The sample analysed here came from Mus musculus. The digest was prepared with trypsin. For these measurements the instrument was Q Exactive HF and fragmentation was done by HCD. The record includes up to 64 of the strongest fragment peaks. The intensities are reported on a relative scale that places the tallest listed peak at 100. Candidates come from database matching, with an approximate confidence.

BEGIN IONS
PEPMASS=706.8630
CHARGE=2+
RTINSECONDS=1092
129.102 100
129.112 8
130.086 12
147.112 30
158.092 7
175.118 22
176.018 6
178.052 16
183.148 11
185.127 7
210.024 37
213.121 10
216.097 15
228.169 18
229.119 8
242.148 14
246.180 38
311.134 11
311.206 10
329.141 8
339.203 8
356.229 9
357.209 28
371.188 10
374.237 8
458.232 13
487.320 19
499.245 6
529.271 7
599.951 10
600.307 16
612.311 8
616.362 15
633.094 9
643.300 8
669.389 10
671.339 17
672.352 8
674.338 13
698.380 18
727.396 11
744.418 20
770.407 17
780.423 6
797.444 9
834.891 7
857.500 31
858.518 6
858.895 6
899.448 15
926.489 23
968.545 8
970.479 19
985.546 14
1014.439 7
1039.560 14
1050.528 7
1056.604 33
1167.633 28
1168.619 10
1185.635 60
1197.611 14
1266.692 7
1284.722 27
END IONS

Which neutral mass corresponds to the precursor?
1411.711 Da, the result of (m/z minus 1.00728) times 2.

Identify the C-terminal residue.
Arginine (R)

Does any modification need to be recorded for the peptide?
None to report.

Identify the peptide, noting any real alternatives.
SQGGLAEVAAAPADR
Match probability: 0.99
Alternative assignments: none in contention

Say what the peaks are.
y1 175.118
y4 458.232
y5 529.271
y6 600.307
y7 671.339
y8 770.407
y9 899.448
y10 970.479
y13 1197.611
b2 216.097
b7 643.300
y1-NH3 158.092
R immonium 129.112

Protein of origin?
Homeobox protein cut-like 1 (Cux1, P53564), residues 1353 to 1367.

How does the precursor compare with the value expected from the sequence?
Calculation gives m/z 706.8601, hence an error of +4.2 ppm.

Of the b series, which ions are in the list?
b2 and b7.